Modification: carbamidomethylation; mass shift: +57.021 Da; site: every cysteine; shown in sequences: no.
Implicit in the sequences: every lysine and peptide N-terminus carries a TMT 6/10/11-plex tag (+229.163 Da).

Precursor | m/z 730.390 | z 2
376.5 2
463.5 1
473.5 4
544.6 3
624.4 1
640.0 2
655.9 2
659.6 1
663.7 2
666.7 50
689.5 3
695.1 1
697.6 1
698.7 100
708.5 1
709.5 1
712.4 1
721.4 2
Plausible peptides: {"M[Oxidation]CSLM[Oxidation]LSK": "strong"}
Modifications: oxidation on M1 and oxidation on M5 | Calculated mass: 1458.7650 Da | Bond coverage: 0 of 7 | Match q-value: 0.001
Fragment annotation: 721.4: parent-H2O++

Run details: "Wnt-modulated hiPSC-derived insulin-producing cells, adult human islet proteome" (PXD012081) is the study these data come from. Organism(s): Homo sapiens. Proteins were proteolysed with trypsin. Setup: Orbitrap Fusion, CID. Fragment tolerance: 0.5 m/z.